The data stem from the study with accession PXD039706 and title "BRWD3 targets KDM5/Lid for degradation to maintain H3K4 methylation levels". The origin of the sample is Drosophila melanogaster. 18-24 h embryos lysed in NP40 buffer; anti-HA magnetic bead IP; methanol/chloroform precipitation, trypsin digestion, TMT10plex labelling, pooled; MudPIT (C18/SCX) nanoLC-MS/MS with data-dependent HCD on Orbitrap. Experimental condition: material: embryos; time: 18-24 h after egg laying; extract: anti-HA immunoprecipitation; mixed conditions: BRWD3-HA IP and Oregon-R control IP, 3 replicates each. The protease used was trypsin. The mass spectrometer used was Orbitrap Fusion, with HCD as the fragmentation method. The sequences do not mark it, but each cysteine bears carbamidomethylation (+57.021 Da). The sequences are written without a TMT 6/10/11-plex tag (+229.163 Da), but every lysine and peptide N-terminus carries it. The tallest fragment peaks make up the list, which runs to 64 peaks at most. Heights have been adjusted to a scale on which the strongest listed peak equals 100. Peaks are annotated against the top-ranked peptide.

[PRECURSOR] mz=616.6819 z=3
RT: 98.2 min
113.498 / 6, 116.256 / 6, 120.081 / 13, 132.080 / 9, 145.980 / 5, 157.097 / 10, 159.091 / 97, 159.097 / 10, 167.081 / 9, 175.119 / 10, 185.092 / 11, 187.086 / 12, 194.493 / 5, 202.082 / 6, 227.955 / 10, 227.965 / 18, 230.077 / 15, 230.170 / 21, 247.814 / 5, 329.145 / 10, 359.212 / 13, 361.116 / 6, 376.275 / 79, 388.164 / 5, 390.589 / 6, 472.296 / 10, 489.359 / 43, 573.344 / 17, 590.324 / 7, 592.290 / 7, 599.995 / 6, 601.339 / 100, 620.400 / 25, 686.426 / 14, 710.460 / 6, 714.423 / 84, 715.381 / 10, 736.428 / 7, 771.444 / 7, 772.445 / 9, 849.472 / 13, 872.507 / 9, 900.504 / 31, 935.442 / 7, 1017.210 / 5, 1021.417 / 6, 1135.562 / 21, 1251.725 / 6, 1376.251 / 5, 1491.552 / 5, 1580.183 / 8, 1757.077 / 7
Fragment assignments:
y1 376.28
y2 489.36
y3 620.40
y5 849.47
b1 359.21
b2 472.30
b3 601.34
b4 714.42
b5 900.50
a3 573.34
a4 686.43
a5 872.51
internal-ND-CO 202.08
internal-ND 230.08
internal-VND 329.15
internal-NDM 361.12
imm W 159.09
cleaved tag 230.17
Sequence: ELELWVNDMIK - confident, 99%
Mods: only the fixed ones
Molecular formula: C79[13C]8H140N16[15N]2O23S
Cleavages seen: 9 of 10